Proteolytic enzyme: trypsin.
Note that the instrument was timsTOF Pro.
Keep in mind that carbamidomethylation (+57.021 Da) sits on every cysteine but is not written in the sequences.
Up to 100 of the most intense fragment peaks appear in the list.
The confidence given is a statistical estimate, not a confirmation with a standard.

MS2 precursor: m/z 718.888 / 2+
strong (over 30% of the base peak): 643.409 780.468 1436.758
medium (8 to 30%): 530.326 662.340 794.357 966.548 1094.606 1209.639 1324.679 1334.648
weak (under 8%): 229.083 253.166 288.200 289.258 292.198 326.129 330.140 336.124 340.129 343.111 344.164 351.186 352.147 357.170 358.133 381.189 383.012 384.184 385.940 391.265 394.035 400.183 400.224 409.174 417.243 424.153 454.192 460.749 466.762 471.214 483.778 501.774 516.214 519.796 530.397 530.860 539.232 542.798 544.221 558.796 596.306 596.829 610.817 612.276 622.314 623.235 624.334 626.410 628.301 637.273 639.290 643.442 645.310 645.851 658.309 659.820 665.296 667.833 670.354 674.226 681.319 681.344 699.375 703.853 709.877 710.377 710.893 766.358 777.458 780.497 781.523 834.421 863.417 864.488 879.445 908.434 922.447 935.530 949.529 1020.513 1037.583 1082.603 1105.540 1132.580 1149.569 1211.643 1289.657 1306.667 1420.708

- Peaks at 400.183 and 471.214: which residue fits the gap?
  gap=71.031; residue=alanine (A); residue mass=71.037

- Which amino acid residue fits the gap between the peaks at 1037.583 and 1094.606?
  Gap of 57.023 observed, consistent with residue mass 57.021 for glycine (G).

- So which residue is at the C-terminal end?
  That is arginine (R).

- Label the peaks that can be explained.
  288.200 → y2
326.129 → b3-NH3
358.133 → int(NDGA)
400.183 → b4
400.224 → y3-NH3
417.243 → y3
454.192 → b5-NH3
471.214 → b5
483.778 → y7 2+
530.326 → y4
596.306 → y10-H2O 2+
639.290 → b6-H2O
643.409 → y5
662.340 → y11 2+
709.877 → parent-H2O 2+
710.377 → parent-NH3 2+
766.358 → a7
780.468 → y6
794.357 → b7
949.529 → y7-NH3
966.548 → y7
1020.513 → b9
1037.583 → y8
1094.606 → y9
1149.569 → b10
1209.639 → y10
1306.667 → y11-NH3
1436.758 → parent

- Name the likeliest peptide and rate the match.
  LNDGAWHLLELR, 0.99

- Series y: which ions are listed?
  y2, y3, y4, y5, y6, y7, y8, y9, y10 and y11.

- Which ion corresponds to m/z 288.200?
  m/z 288.200, ion y2, the last 2 residues (LR), charge 1+.

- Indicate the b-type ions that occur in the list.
  b4, b5, b7, b9 and b10.